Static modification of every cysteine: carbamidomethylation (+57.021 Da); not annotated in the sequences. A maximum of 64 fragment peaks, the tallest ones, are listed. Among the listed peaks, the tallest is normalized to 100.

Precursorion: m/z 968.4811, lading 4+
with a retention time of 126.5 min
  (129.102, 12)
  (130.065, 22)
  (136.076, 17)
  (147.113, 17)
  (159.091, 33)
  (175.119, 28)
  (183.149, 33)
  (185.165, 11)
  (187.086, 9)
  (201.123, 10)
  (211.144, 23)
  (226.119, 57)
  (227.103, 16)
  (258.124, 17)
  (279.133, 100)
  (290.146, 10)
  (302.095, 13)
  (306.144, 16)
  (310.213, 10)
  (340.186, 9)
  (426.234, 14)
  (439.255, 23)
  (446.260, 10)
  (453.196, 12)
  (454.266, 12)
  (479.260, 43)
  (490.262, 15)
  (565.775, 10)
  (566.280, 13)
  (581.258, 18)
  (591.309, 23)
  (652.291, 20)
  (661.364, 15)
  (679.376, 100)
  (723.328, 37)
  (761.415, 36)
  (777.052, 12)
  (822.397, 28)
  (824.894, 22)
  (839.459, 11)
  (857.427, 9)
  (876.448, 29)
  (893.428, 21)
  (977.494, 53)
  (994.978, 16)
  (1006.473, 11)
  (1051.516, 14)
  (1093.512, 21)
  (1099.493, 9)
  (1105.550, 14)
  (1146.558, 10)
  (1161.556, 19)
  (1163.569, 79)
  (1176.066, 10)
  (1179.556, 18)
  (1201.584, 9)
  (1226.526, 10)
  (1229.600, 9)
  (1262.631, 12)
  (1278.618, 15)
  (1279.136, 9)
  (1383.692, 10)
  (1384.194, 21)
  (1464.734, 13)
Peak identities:
147.113,y1
446.260,y4
994.978,y17(2+)
1051.516,y18(2+)
1278.618,y22(2+)
1383.692,y24(2+)
306.144,b3
1006.473,b10
1105.550,b11
129.102,y1-H2O
136.076,imm Y
1384.194,y24(2+)+i
Candidates, best first:
1. YAAISQDSGLVPIVEPEILLDGEHDIDRTYDVAEK, tentative, 60%

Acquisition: Recorded for this sample: organism: Arabidopsis thaliana; strain: Col-0; material: purified chloroplasts from rosette leaves; time: about 9 weeks after sowing; medium: potting mix, short day (10 h light); extract: PreOmics iST lysis, S-trap tryptic digest. The digest was prepared with trypsin. Spectra from Q Exactive HF, fragmentation method HCD.